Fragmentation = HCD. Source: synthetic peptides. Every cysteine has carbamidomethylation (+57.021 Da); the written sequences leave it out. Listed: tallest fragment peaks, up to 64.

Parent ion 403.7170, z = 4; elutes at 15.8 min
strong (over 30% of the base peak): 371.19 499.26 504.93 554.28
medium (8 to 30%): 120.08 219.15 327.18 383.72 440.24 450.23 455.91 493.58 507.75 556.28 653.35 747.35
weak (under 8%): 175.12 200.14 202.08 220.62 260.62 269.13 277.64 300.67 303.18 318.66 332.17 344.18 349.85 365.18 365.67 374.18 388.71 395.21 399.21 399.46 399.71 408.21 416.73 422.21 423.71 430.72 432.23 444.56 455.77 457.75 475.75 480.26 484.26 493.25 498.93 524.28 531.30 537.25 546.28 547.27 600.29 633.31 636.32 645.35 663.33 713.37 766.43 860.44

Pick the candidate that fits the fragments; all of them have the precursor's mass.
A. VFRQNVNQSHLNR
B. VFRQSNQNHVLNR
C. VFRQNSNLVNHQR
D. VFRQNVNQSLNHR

Option C, VFRQNSNLVNHQR. Matching the b and y ions to the spectrum gives 6 for A, 8 for B, 17 for C and 6 for D.

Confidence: confident, 99%
Assignments: 120.08 is immonium F | 175.12 is y1 | 202.08 is internal NS | 219.15 is a2 | 220.62 is y3(2+) | 269.13 is y4-NH3(2+) | 277.64 is y4(2+) | 303.18 is y2 | 318.66 is y5-NH3(2+) | 327.18 is y5(2+) | 383.72 is y6(2+) | 399.21 is precursor-H2O(4+) | 399.46 is precursor-NH3(4+) | 399.71 is precursor-NH3(4+) 13C | 423.71 is b7(2+) | 432.23 is y7-NH3(2+) | 440.24 is y3 | 455.91 is y11(3+) | 475.75 is y8-NH3(2+) | 480.26 is b8(2+) | 484.26 is y8(2+) | 504.93 is y12(3+) | 531.30 is b4 | 537.25 is y4-NH3 | 546.28 is internal FRQN | 554.28 is y4 | 636.32 is y5-NH3 | 645.35 is b5 | 653.35 is y5 | 766.43 is y6